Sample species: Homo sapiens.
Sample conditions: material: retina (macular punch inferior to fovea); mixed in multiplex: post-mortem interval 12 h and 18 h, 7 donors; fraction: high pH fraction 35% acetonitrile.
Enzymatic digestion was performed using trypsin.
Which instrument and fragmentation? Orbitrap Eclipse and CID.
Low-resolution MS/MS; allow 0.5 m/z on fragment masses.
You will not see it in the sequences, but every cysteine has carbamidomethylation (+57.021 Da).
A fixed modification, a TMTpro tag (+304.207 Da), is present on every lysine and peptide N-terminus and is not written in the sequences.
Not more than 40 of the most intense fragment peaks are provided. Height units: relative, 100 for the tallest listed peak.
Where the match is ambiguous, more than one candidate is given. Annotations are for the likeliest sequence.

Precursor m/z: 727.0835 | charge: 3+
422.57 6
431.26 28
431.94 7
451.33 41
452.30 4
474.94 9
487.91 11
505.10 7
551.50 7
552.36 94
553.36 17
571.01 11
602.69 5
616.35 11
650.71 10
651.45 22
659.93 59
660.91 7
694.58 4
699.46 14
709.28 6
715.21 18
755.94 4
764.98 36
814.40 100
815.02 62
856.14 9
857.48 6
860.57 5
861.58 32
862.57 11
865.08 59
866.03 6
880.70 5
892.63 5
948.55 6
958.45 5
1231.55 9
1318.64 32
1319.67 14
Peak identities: y5++ (431.26), y1 (451.33), b1 (452.30), y6++ (474.94), y2 (552.36), b7++ (616.35), b8-H2O++ (650.71), y3 (651.45), b8++ (659.93), b3 (694.58), b9-H2O++ (699.46), b10-H2O++ (755.94), b10++ (764.98), b11++ (814.40), b12-H2O++ or y12-NH3++ (856.14), b4 (857.48), y5 (861.58), y5 isotope (862.57), y6 (948.55), b5 (958.45), b7 (1231.55), b8 (1318.64), b8 isotope (1319.67)
Likeliest peptide: FELYTCLSPLVTK
Confidence: very strong
Mods: only the fixed ones
Formula: C89[13C]14H165N17[15N]4O27S
Error: +1.4 ppm
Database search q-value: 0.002
Taxon: Homo sapiens
Neutral mass: 2178.229 Da